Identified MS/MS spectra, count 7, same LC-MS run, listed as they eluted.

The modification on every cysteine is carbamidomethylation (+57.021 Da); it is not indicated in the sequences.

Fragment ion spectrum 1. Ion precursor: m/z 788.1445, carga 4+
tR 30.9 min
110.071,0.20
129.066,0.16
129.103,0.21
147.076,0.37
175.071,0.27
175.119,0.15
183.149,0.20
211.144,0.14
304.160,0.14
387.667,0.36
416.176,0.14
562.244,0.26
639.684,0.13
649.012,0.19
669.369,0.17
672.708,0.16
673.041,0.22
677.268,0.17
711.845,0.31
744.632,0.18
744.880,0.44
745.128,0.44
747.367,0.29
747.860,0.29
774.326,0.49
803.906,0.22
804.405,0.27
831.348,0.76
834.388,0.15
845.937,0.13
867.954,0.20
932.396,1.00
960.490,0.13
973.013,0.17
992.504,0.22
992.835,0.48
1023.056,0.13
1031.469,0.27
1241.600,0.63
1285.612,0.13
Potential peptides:
1) SSPTTELRCSSPGVHAIKPIVTGPDEEER - 0.90
Annotated peaks:
110.071,0.20 "H immonium"
129.066,0.16 "n/a"
129.103,0.21 "n/a"
147.076,0.37 "a2"
175.071,0.27 "b2"
175.119,0.15 "y1"
183.149,0.20 "internal-PI-CO"
211.144,0.14 "internal-PI"
304.160,0.14 "y2"
387.667,0.36 "y6++"
416.176,0.14 "y7++"
562.244,0.26 "y4"
639.684,0.13 "n/a"
649.012,0.19 "n/a"
669.369,0.17 "n/a"
672.708,0.16 "n/a"
673.041,0.22 "n/a"
677.268,0.17 "y5"
711.845,0.31 "n/a"
744.632,0.18 "y27++++"
744.880,0.44 "y27++++ isotope"
745.128,0.44 "y27++++ 2nd isotope"
747.367,0.29 "n/a"
747.860,0.29 "n/a"
774.326,0.49 "y6"
803.906,0.22 "n/a"
804.405,0.27 "n/a"
831.348,0.76 "y7"
834.388,0.15 "b16++"
845.937,0.13 "y15++"
867.954,0.20 "n/a"
932.396,1.00 "y8"
960.490,0.13 "n/a"
973.013,0.17 "n/a"
992.504,0.22 "b28+++"
992.835,0.48 "b28+++ isotope"
1023.056,0.13 "n/a"
1031.469,0.27 "y9"
1241.600,0.63 "y11"
1285.612,0.13 "n/a"

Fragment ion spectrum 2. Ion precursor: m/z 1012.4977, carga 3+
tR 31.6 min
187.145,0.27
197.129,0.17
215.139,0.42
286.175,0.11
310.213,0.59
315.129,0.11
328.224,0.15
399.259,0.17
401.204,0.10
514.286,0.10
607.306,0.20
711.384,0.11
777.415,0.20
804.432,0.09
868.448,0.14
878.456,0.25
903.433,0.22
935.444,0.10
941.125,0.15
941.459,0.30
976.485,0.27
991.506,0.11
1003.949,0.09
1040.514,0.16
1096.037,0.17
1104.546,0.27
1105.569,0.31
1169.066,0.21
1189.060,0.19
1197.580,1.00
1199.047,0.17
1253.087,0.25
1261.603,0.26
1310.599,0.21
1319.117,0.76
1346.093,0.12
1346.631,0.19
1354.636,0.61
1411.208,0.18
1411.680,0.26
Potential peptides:
1) ITIADQGEQQSEENASTKNLTGLSSGTQK - 0.99
Annotated peaks:
187.145,0.27 "a2"
197.129,0.17 "b2-H2O"
215.139,0.42 "b2"
286.175,0.11 "internal-TIA"
310.213,0.59 "b3-H2O"
315.129,0.11 "internal-ADQ"
328.224,0.15 "b3"
399.259,0.17 "b4"
401.204,0.10 "internal-TIAD"
514.286,0.10 "b5"
607.306,0.20 "y6"
711.384,0.11 "y14++"
777.415,0.20 "y8"
804.432,0.09 "n/a"
868.448,0.14 "y17++"
878.456,0.25 "y9"
903.433,0.22 "n/a"
935.444,0.10 "n/a"
941.125,0.15 "y27+++"
941.459,0.30 "y27+++ isotope"
976.485,0.27 "y19++"
991.506,0.11 "n/a"
1003.949,0.09 "n/a"
1040.514,0.16 "y20++"
1096.037,0.17 "y21-NH3++"
1104.546,0.27 "y21++"
1105.569,0.31 "n/a"
1169.066,0.21 "y22++"
1189.060,0.19 "y23-NH3++"
1197.580,1.00 "y23++"
1199.047,0.17 "n/a"
1253.087,0.25 "y24-NH3++"
1261.603,0.26 "y24++"
1310.599,0.21 "y25-NH3++"
1319.117,0.76 "y25++"
1346.093,0.12 "n/a"
1346.631,0.19 "n/a"
1354.636,0.61 "y26++"
1411.208,0.18 "n/a"
1411.680,0.26 "n/a"

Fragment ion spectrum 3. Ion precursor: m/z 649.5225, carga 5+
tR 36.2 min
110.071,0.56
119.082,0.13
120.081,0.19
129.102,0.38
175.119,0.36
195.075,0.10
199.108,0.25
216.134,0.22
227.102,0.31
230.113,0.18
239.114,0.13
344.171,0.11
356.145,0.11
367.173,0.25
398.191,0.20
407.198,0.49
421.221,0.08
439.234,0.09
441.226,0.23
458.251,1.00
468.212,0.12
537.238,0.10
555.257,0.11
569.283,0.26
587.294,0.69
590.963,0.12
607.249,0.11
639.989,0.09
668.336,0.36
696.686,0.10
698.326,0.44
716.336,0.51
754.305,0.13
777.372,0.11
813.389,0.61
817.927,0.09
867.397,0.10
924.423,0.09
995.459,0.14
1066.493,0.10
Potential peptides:
1) TQHTSLPLSKAPENEHFLGAASNPEEPWR - 0.90
Annotated peaks:
110.071,0.56 "H immonium"
119.082,0.13 "n/a"
120.081,0.19 "F immonium"
129.102,0.38 "n/a"
175.119,0.36 "y1"
195.075,0.10 "n/a"
199.108,0.25 "internal-PE-CO"
216.134,0.22 "internal-SK"
227.102,0.31 "internal-PE"
230.113,0.18 "b2"
239.114,0.13 "internal-HT"
344.171,0.11 "y2-NH3"
356.145,0.11 "internal-PEE"
367.173,0.25 "b3"
398.191,0.20 "y6-H2O++"
407.198,0.49 "y6++"
421.221,0.08 "n/a"
439.234,0.09 "n/a"
441.226,0.23 "y3-NH3"
458.251,1.00 "y3"
468.212,0.12 "n/a"
537.238,0.10 "b5-H2O"
555.257,0.11 "b5"
569.283,0.26 "y4-H2O"
587.294,0.69 "y4"
590.963,0.12 "b16+++"
607.249,0.11 "internal-PENEH"
639.989,0.09 "b17+++"
668.336,0.36 "b6"
696.686,0.10 "b19+++"
698.326,0.44 "y5-H2O"
716.336,0.51 "y5"
754.305,0.13 "n/a"
777.372,0.11 "n/a"
813.389,0.61 "y6"
817.927,0.09 "n/a"
867.397,0.10 "n/a"
924.423,0.09 "n/a"
995.459,0.14 "n/a"
1066.493,0.10 "n/a"

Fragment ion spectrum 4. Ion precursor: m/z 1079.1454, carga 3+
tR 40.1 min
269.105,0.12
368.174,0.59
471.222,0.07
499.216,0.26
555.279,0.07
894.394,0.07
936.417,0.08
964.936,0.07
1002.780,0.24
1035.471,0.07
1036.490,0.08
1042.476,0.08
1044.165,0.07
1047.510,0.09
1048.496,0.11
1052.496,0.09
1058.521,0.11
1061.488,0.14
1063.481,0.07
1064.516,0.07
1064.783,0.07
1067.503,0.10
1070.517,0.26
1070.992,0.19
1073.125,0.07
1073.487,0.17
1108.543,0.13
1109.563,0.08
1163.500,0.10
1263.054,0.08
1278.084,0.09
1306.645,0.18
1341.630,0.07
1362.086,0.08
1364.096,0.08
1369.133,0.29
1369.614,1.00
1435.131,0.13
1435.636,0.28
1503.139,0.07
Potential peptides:
1) MVHMPDSLGGGPEGPCFCPTPCNLTRYGK - 0.90
Annotated peaks:
269.105,0.12 "n/a"
368.174,0.59 "b3"
471.222,0.07 "a4"
499.216,0.26 "b4"
555.279,0.07 "n/a"
894.394,0.07 "n/a"
936.417,0.08 "n/a"
964.936,0.07 "n/a"
1002.780,0.24 "n/a"
1035.471,0.07 "n/a"
1036.490,0.08 "n/a"
1042.476,0.08 "n/a"
1044.165,0.07 "n/a"
1047.510,0.09 "n/a"
1048.496,0.11 "n/a"
1052.496,0.09 "n/a"
1058.521,0.11 "n/a"
1061.488,0.14 "n/a"
1063.481,0.07 "n/a"
1064.516,0.07 "n/a"
1064.783,0.07 "n/a"
1067.503,0.10 "n/a"
1070.517,0.26 "n/a"
1070.992,0.19 "n/a"
1073.125,0.07 "p-H2O+++"
1073.487,0.17 "p-NH3+++"
1108.543,0.13 "y9"
1109.563,0.08 "n/a"
1163.500,0.10 "n/a"
1263.054,0.08 "y23++"
1278.084,0.09 "n/a"
1306.645,0.18 "y11"
1341.630,0.07 "n/a"
1362.086,0.08 "n/a"
1364.096,0.08 "n/a"
1369.133,0.29 "y25++"
1369.614,1.00 "n/a"
1435.131,0.13 "b26++"
1435.636,0.28 "b26++ isotope"
1503.139,0.07 "y27++"

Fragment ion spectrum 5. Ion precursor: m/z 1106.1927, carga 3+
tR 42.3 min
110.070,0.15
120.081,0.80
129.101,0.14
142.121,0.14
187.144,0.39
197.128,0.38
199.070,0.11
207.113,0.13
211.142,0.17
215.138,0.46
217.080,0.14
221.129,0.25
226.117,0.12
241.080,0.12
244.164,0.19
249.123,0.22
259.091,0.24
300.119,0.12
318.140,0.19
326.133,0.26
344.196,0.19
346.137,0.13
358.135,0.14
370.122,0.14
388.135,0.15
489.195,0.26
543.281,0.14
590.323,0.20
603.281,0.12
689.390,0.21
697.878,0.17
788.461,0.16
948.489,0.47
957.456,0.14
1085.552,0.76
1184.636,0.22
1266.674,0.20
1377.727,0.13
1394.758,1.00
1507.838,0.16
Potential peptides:
1) ITFSETGAEEEEENDQLPLVHCVVARSEK - 0.90
Annotated peaks:
110.070,0.15 "H immonium"
120.081,0.80 "F immonium"
129.101,0.14 "y1-H2O"
142.121,0.14 "n/a"
187.144,0.39 "a2"
197.128,0.38 "b2-H2O"
199.070,0.11 "internal-SE-H2O"
207.113,0.13 "n/a"
211.142,0.17 "internal-LP"
215.138,0.46 "b2"
217.080,0.14 "internal-SE"
221.129,0.25 "internal-TF-CO"
226.117,0.12 "n/a"
241.080,0.12 "internal-EE-H2O"
244.164,0.19 "n/a"
249.123,0.22 "internal-TF"
259.091,0.24 "internal-EE"
300.119,0.12 "n/a"
318.140,0.19 "n/a"
326.133,0.26 "n/a"
344.196,0.19 "b3-H2O"
346.137,0.13 "n/a"
358.135,0.14 "internal-NDQ"
370.122,0.14 "internal-EEE-H2O"
388.135,0.15 "internal-EEE"
489.195,0.26 "n/a"
543.281,0.14 "y9++"
590.323,0.20 "y5"
603.281,0.12 "n/a"
689.390,0.21 "y6"
697.878,0.17 "y12++"
788.461,0.16 "y7"
948.489,0.47 "y8"
957.456,0.14 "n/a"
1085.552,0.76 "y9"
1184.636,0.22 "y10"
1266.674,0.20 "n/a"
1377.727,0.13 "y12-NH3"
1394.758,1.00 "y12"
1507.838,0.16 "y13"

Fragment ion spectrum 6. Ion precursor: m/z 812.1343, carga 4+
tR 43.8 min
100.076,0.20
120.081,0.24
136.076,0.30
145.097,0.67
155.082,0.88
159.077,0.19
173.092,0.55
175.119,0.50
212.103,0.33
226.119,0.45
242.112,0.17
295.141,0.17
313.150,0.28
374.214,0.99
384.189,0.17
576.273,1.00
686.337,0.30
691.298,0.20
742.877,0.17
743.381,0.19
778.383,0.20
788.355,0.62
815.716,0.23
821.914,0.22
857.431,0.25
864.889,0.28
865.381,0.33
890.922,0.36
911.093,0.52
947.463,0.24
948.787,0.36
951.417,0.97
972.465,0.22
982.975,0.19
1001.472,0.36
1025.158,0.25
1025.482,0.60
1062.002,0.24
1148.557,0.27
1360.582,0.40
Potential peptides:
1) ATASALGTESPRFLDRPDFFDYPDSDQAR - 0.90
Annotated peaks:
100.076,0.20 "n/a"
120.081,0.24 "F immonium"
136.076,0.30 "Y immonium"
145.097,0.67 "a2"
155.082,0.88 "b2-H2O"
159.077,0.19 "internal-AS"
173.092,0.55 "b2"
175.119,0.50 "y1"
212.103,0.33 "n/a"
226.119,0.45 "b3-H2O"
242.112,0.17 "n/a"
295.141,0.17 "n/a"
313.150,0.28 "b4-H2O"
374.214,0.99 "y3"
384.189,0.17 "b5-H2O"
576.273,1.00 "y5"
686.337,0.30 "n/a"
691.298,0.20 "y6"
742.877,0.17 "n/a"
743.381,0.19 "n/a"
778.383,0.20 "n/a"
788.355,0.62 "y7"
815.716,0.23 "n/a"
821.914,0.22 "n/a"
857.431,0.25 "n/a"
864.889,0.28 "y14++"
865.381,0.33 "n/a"
890.922,0.36 "n/a"
911.093,0.52 "y23+++"
947.463,0.24 "n/a"
948.787,0.36 "y24+++"
951.417,0.97 "y8"
972.465,0.22 "y25+++"
982.975,0.19 "n/a"
1001.472,0.36 "y26+++"
1025.158,0.25 "y27+++"
1025.482,0.60 "n/a"
1062.002,0.24 "n/a"
1148.557,0.27 "n/a"
1360.582,0.40 "y11"

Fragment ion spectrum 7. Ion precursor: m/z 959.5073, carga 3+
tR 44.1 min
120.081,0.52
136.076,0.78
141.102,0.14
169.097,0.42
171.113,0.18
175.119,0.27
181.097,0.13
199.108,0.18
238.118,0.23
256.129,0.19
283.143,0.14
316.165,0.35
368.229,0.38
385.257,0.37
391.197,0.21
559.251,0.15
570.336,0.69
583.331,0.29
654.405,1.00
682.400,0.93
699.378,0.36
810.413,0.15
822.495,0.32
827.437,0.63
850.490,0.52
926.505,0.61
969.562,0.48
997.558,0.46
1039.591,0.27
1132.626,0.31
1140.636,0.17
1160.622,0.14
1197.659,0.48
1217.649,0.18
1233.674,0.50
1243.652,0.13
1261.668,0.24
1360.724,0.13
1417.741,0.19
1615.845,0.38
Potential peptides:
1) IRAGGAGVPAFYTPTGYGTLVQEGGAPIR - 0.99
Annotated peaks:
120.081,0.52 "F immonium"
136.076,0.78 "Y immonium"
141.102,0.14 "internal-PA-CO"
169.097,0.42 "internal-PA"
171.113,0.18 "internal-TP-CO"
175.119,0.27 "y1"
181.097,0.13 "internal-TP-H2O"
199.108,0.18 "internal-TP"
238.118,0.23 "internal-PTG-H2O"
256.129,0.19 "internal-PTG"
283.143,0.14 "n/a"
316.165,0.35 "internal-PAF"
368.229,0.38 "y3-NH3"
385.257,0.37 "y3"
391.197,0.21 "n/a"
559.251,0.15 "n/a"
570.336,0.69 "y6"
583.331,0.29 "b7"
654.405,1.00 "a8"
682.400,0.93 "b8"
699.378,0.36 "y7"
810.413,0.15 "y8-NH3"
822.495,0.32 "a10"
827.437,0.63 "y8"
850.490,0.52 "b10"
926.505,0.61 "y9"
969.562,0.48 "a11"
997.558,0.46 "b11"
1039.591,0.27 "y10"
1132.626,0.31 "a12"
1140.636,0.17 "y11"
1160.622,0.14 "b12"
1197.659,0.48 "y12"
1217.649,0.18 "n/a"
1233.674,0.50 "a13"
1243.652,0.13 "b13-H2O"
1261.668,0.24 "b13"
1360.724,0.13 "y13"
1417.741,0.19 "y14"
1615.845,0.38 "y16"

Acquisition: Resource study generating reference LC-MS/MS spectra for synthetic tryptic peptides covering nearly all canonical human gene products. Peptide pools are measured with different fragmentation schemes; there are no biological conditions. Conditions of this sample: run type: standard. Method used for fragmentation: HCD. Source: synthetic peptides.